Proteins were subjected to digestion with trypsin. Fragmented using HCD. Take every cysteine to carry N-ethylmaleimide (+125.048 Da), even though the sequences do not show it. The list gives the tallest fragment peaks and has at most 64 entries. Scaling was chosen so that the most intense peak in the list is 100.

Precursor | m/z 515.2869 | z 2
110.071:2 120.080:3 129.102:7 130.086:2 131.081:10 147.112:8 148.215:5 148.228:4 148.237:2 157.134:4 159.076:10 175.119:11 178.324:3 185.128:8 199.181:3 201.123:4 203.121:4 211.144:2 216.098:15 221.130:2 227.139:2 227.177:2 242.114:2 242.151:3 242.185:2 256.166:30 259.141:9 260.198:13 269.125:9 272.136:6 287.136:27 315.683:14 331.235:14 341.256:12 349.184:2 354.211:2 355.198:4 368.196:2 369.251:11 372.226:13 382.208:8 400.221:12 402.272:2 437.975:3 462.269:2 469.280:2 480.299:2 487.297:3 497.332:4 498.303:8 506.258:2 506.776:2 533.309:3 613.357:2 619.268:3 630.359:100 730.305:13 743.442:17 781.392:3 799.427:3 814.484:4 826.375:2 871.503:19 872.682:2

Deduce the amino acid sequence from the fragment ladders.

The precursor at m/z 515.2869, charge 2+, has a neutral mass of 1028.559 Da.

y series, reading in from the C-terminus, initial value water plus a proton (19.018):
y1 175.119: +156.101 = R
y3 349.184: +174.065 = a mass that would fit S + S
y4 462.269: +113.085 = L/I
y5 533.309: +71.040 = A
y6 630.359: +97.050 = P
y7 743.442: +113.083 = L/I
y8 814.484: +71.042 = A
y9 871.503: +57.019 = G
Remainder from the last y ion to MH+: 158.06 = a gap that could be A + S, or G + T

The b series goes from the N-terminus, and its starting value is a proton (1.007):
b2 159.076: +158.069 = a gap that could be A + S, or G + T
b3 216.098: +57.022 = G
b4 287.136: +71.038 = A
b5 400.221: +113.085 = L/I

From these steps alone: [158.069 Da]GALPAL[174.065 Da]R. Any L could be I.

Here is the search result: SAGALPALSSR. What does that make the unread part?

SA accounts for the 158.069 gap (calc. 158.069).
SS accounts for the 174.065 gap (calc. 174.064).
Peptide mass: 1028.561 Da (calculated).

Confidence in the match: confident
Explained peaks: 131.08 a2, 157.13 int(AL-CO), 159.08 b2, 175.12 y1, 185.13 int(AL), 201.12 int(LS), 211.14 int(LP), 216.10 b3, 242.15 int(GAL), 259.14 a4, 269.13 b4-H2O, 287.14 b4, 315.68 y6(2+), 349.18 y3, 372.23 y7(2+), 382.21 b5-H2O, 400.22 b5, 462.27 y4, 506.78 prec-NH3(2+), 533.31 y5, 630.36 y6, 743.44 y7, 814.48 y8, 871.50 y9